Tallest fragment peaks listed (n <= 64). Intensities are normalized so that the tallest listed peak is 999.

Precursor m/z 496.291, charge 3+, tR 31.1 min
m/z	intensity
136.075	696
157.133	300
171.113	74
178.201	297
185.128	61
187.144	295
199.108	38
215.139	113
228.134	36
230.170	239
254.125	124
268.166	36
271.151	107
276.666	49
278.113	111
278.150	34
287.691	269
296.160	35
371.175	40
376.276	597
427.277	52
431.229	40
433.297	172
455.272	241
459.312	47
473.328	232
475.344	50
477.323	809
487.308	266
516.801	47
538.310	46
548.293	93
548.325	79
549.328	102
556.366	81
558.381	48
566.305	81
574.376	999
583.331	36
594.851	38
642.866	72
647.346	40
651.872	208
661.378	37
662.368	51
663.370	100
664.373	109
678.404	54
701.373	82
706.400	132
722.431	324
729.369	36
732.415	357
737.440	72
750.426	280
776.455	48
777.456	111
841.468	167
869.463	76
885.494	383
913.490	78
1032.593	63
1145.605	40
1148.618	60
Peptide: ALNRPPTYPTK(+229.16)
Reliability: very high, 99%
Formula: C65[13C]4H112N17[15N]O18; Explained intensity: 66%; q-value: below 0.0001; Neutral mass: 1485.851 Da; Residues whose order the peaks leave open: A1-L2, P6-T7
Marked peaks:
immonium Y: 136.075
a2: 157.133
int(PT-CO): 171.113
b2: 185.128
int(PT): 199.108
int(LN): 228.134
intact tag: 230.170
int(NR): 271.151
b5++: 276.666
int(PPT-H2O): 278.150
y3++: 287.691
int(PPT): 296.160
y1: 376.276
a4: 427.277
b4: 455.272
y2-H2O: 459.312
y2: 477.323
y7++: 516.801
y3-H2O: 556.366
y3: 574.376
y8++: 594.851
y9-H2O++: 642.866
y9++: 651.872
a7: 722.431
b7-H2O: 732.415
y4: 737.440
b7: 750.426
a8: 885.494
b8: 913.490
y7: 1032.593

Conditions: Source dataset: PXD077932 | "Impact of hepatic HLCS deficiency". The sample was taken from Mus musculus. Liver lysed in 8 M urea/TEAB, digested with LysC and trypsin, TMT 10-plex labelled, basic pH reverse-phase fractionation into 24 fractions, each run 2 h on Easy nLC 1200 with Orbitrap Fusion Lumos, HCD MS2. Sample conditions: run type: fraction series; material: liver; genotype: Hlcs floxed; time: 24 h fasted; tmt mix: eGFP-injected control and iCre-injected Hlcs liver knockout; fraction: 17. Protease: trypsin. The spectra come from Orbitrap Fusion Lumos, and fragmentation was by HCD.